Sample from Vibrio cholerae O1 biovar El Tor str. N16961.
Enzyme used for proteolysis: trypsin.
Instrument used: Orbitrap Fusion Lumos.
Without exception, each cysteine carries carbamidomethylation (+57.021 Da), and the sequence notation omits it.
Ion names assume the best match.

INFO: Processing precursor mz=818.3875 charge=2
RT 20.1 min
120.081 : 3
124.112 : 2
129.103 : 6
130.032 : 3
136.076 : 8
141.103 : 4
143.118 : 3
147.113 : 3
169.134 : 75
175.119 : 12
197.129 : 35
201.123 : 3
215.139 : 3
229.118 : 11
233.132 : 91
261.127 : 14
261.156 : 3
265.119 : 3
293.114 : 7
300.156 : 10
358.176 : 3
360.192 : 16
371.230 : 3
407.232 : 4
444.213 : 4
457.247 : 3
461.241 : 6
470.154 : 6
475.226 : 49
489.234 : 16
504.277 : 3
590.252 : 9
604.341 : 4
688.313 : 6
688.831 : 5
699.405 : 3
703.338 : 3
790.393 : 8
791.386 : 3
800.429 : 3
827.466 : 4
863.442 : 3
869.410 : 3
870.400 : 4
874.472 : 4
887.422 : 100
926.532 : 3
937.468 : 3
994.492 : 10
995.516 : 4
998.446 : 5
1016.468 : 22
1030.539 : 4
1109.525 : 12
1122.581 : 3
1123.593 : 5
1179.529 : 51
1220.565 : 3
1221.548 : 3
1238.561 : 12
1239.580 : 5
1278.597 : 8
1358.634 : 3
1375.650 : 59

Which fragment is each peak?
imm(Y) = 136.076, y1+ = 175.119, b2-CH4SO+ = 197.129, internal-SL = 201.123, internal-LD = 229.118, a2+ = 233.132, b2+ = 261.127, internal-YE-CO = 265.119, internal-YE = 293.114, b3+ = 358.176, internal-PVY = 360.192, y8++ = 444.213, b4+ = 457.247, y4+ = 475.226, internal-PVYE = 489.234, y5+ = 590.252, y6+ = 703.338, y8-H2O+ = 869.410, y8-NH3+ = 870.400, y8+ = 887.422, y9-H2O+ = 998.446, y9+ = 1016.468, y10+ = 1179.529, y11+ = 1278.597, y12-NH3+ = 1358.634, y12+ = 1375.650

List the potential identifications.
M[Oxidation]IPVYEPSLDGNER [0.99]

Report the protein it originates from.
GDP-perosamine synthase (rfbE, Q06953), residues 1 to 14.

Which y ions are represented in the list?
y1, y4, y5, y6, y8, y9, y10, y11 and y12.

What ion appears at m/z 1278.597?
The identity of the m/z 1278.597 peak is y11+: the last 11 residues (VYEPSLDGNER), charge 1+.